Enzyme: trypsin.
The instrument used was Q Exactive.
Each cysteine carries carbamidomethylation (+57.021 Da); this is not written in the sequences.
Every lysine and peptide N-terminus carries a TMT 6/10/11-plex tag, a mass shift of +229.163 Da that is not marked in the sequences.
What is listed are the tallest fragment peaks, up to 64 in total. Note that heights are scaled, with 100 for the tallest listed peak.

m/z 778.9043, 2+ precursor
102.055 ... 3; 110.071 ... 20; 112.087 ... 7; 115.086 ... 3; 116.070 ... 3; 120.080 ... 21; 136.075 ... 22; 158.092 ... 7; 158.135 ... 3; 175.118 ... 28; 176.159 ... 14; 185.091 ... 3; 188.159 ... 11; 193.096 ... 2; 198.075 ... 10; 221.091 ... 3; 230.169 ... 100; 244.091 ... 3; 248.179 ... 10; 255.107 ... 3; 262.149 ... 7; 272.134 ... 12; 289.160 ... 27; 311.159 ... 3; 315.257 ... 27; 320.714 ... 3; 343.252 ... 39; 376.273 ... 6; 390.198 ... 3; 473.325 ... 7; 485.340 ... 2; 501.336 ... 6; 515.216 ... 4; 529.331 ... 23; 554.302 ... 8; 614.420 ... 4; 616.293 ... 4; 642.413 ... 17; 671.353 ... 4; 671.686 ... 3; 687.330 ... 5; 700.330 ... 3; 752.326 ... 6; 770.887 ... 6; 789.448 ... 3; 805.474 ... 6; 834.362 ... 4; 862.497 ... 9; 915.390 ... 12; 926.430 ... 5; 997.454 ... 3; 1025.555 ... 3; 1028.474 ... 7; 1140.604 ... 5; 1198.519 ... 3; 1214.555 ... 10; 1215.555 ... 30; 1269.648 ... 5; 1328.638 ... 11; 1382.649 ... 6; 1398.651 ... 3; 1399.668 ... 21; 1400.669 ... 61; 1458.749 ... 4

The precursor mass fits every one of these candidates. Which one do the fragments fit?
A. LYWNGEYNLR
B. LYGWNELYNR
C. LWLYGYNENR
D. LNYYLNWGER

C, which is LWLYGYNENR. Number of matched b and y ions: 3 for A, 4 for B, 12 for C and 3 for D.

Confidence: 0.99
Marked peaks: 102.06 imm. E | 112.09 imm. R-NH3 | 136.08 imm. Y | 158.09 y1-NH3 | 175.12 y1 | 230.17 intact tag | 272.13 y2-NH3 | 289.16 y2 | 315.26 a1 | 343.25 b1 | 501.34 a2 | 515.22 y4-NH3 | 529.33 b2 | 614.42 a3 | 642.41 b3 | 752.33 y6 | 805.47 b4 | 862.50 b5 | 915.39 y7 | 1025.56 b6 | 1028.47 y8 | 1214.56 y9